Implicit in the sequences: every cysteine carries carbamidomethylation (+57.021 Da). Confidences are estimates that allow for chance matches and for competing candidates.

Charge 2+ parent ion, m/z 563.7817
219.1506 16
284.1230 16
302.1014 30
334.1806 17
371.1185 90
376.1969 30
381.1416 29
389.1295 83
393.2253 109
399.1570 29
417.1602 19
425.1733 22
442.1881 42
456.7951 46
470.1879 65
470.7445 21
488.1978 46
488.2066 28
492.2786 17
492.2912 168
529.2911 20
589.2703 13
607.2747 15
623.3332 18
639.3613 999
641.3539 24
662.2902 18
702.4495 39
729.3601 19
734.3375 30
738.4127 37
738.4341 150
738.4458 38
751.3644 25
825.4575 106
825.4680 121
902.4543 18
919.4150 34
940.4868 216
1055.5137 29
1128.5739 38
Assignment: ADDSVFVFAR
How sure: 0.99
Calculated monoisotopic mass: 1125.5455 Da; Error: +3.0 ppm; Intensity explained: 75%; Backbone bonds with an ion: 7 of 9; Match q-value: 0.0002
Fragment annotation: 302.1014: b3, 371.1185: b4-18, 376.1969: y3-17, 389.1295: b4, 393.2253: y3, 417.1602: internal DDSV, 470.1879: b5-18, 470.7445: y8^2+, 488.1978: b5, 492.2912: y4, 639.3613: y5, 734.3375: b7, 738.4341: y6, 825.4575: y7, 940.4868: y8, 1055.5137: y9

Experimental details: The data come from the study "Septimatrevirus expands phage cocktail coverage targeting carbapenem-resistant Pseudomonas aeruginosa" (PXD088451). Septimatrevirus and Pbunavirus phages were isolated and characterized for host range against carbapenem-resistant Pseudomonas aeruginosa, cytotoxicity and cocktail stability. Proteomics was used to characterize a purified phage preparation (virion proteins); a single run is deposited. Digested with trypsin. Run on timsTOF HT.